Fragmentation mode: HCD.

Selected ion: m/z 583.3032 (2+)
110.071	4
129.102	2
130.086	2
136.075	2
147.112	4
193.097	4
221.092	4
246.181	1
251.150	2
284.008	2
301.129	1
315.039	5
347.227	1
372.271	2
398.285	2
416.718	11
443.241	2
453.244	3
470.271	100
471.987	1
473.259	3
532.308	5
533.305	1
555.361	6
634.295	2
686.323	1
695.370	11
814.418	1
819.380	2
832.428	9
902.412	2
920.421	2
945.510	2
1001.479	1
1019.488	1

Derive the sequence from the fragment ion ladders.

The precursor's neutral mass is 1164.592 Da, given m/z 583.3032 and charge 2+.

Series: y; read from: C-terminus; start: water plus a proton (19.018):
y1 147.112: +128.094 = K
y2 246.181: +99.069 = V
y3 347.227: +101.046 = T
y5 532.308: +185.081 = possibly A + N, or G + Q (order not shown)
y6 695.370: +163.062 = Y
y7 832.428: +137.058 = H
y8 945.510: +113.082 = L/I
From the final y ion to the full peptide (MH+): 220.09 = possibly G + Y (order not shown)

Starting from a proton (1.007), the b series reads from the N-terminus:
b2 221.092: +220.085 = possibly G + Y (order not shown)
b? 634.295: +413.203 = a gap, not read here
b? 819.380: +185.085 = possibly A + N, or G + Q (order not shown)
b? 920.421: +101.041 = T
b? 1019.488: +99.067 = V
From the end of the b ladder to the whole peptide (MH+, less water): 128.10 = K

That gives [220.085]LHY[185.085]TVK; these steps do not settle the rest. Leu and Ile weigh the same, so both are written L.

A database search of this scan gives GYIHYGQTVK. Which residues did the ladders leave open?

220.085 Da is GY, whose residues add up to 220.085.
185.085 Da is GQ, whose residues add up to 185.080.
Its calculated mass is 1164.593 Da, and the precursor gives 1164.592.

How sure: secure
Explained peaks:
y1 147.112
y2 246.181
y3 347.227
y5 532.308
y6 695.370
y7 832.428
y7^2 416.718
y8 945.510
y8^2 473.259
b2 221.092
b5 634.295
b7 819.380
b8 920.421
b9 1019.488
y1-H2O 129.102
y1-NH3 130.086
y7-H2O 814.418
b8-H2O 902.412
b9-H2O 1001.479
a2 193.097
imm. H 110.071
imm. Y 136.075